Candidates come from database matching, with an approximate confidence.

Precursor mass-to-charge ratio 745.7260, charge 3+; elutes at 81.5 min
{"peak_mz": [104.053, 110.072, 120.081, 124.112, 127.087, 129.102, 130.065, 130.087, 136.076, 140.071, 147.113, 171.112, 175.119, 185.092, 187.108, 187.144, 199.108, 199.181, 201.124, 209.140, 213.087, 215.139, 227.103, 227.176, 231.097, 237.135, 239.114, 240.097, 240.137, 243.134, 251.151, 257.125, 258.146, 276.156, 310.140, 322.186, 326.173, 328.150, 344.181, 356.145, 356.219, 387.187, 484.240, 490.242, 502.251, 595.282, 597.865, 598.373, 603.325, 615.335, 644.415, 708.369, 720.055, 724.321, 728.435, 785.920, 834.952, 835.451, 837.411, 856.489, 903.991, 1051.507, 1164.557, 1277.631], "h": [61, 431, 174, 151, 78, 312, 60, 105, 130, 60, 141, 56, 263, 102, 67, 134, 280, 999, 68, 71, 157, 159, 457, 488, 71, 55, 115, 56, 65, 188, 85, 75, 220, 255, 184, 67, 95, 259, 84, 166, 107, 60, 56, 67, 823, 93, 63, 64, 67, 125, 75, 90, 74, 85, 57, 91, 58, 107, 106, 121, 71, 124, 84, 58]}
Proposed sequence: ILETPETLESADAHLIPEEK [probable, 90%]
PTMs: none | Monoisotopic mass: 2234.1318 Da | Error: +10.9 ppm | Intensity explained: 51% | Bond coverage: 6 of 19 | Protein match: A kinase-anchoring proteins AKAP-5 and AKAP-12 calmodulin (CaM)-binding domain-containing protein (AKAP12, A0ABI7Y1Y1) | Taxon: Felis catus | Measured neutral mass: 2234.156 Da
Marked peaks: 110.072 = Imm-H, 129.102 = y1-H2O+, 130.087 = y1-NH3+, 147.113 = y1+, 199.181 = a2+, 227.176 = b2+, 258.146 = y2-H2O+, 276.156 = y2+, 310.140 = int ETP-H2O, 322.186 = int AHL, 326.173 = int LET-H2O, 328.150 = int ETP, 344.181 = int LET, 356.145 = int PEE, 356.219 = b3+, 387.187 = y3-H2O+, 484.240 = y4-H2O+, 502.251 = y4+, 615.335 = y5+

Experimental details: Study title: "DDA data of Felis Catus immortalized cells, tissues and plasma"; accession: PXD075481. Organism: Felis catus. Resource study building a PeptideAtlas of the domestic cat proteome from immortalized feline cell lines, several tissues and serum using DDA proteomics. Tissues come from a single healthy cat, acquired as technical replicate runs; the aim is identification coverage, not comparison between groups. Experimental condition: material: brain tissue; health: healthy. The digesting enzyme was trypsin. Data were collected with HCD fragmentation on Q Exactive HF.